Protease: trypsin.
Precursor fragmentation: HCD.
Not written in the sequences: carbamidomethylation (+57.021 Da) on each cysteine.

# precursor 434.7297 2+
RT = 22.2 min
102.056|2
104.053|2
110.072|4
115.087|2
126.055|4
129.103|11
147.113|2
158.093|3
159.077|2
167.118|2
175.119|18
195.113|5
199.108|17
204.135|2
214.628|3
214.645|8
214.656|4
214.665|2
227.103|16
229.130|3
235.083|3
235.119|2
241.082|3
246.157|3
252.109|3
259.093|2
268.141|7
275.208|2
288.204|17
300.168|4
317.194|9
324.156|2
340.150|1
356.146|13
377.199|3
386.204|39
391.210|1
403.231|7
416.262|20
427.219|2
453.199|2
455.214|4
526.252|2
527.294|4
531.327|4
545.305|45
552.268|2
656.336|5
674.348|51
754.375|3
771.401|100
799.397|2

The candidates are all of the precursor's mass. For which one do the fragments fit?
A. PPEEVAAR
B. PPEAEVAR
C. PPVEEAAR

Best fit: A
Matched b and y fragment ions: 12 for A, 8 for B and 8 for C.

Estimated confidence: 99%
Peak assignments: 102.056: E immonium; 158.093: y1-NH3; 167.118: a2; 175.119: y1; 195.113: b2; 199.108: int PE-CO; 227.103: int PE; 229.130: y2-NH3; 241.082: int EE-H2O; 246.157: y2; 259.093: int EE; 300.168: y3-NH3; 317.194: y3; 324.156: b3; 356.146: int PEE; 377.199: y7-H2O++; 386.204: y7++; 416.262: y4; 453.199: b4; 455.214: int PEEV; 526.252: int PEEVA; 527.294: y5-H2O; 545.305: y5; 552.268: b5; 656.336: y6-H2O; 674.348: y6; 754.375: y7-NH3; 771.401: y7